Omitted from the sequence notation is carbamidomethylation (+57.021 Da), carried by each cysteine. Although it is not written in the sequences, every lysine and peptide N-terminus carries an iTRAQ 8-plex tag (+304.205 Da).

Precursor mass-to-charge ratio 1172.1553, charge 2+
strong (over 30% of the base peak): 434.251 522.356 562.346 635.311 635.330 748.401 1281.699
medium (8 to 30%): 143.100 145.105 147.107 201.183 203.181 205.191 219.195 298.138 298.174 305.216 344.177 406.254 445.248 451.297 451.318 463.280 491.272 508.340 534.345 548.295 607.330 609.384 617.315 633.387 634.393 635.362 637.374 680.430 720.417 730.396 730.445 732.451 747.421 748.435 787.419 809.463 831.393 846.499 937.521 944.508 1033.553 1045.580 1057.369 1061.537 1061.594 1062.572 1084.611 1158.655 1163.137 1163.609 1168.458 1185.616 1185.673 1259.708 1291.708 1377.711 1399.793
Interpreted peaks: 451.32: y1+ +K, 508.34: y2+ +G, 609.38: y3+ +T, 680.43: y4+ +A, 809.46: y5+ +E, 937.52: y6+ +Q, 1084.61: y7+ +F, 1185.62: y8+ +T, 1399.79: y10+ +TL, 434.25: b1+ +E, 491.27: b2+ +G, 548.30: b3+ +G, 635.33: b4+ +S, 748.40: b5+ +I, 1045.58: b8+ +PVT, 1158.66: b9+ +L, 1259.71: b10+ +T, 1281.70: y9-NH3+, 617.32: b4-H2O+, 730.40: b5-H2O+, 406.25: a1+, 463.28: a2+, 607.33: a4+, 720.42: a5+, 1163.14: prec-H2O++, 298.17: int. SIP
Sequence: EGGSIPVTLTFQEATGK
Chance of being right: 99%
Formula: C90[13C]14H171N25[15N]2O33 | Calculated monoisotopic mass: 2342.2943 Da | Error: +0.7 ppm | Share of listed intensity explained: 51% | Bond coverage: 15 of 16 | Taxon: Mus musculus | Measured neutral mass: 2342.296 Da

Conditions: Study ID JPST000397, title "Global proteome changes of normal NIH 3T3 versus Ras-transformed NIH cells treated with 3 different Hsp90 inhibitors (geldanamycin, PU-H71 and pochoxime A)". Organism: Mus musculus. Recorded for this sample: material: cultured fibroblast cells; time: 24 h treatment; medium: DMEM with 10% fetal bovine serum; mixed in run: normal NIH-3T3 and Ras-transformed NIH-3T3 cells treated with vehicle (DMSO), geldanamycin, PU-H71 or pochoxime A. For digestion, trypsin was used. Note that the instrument was TripleTOF 5600.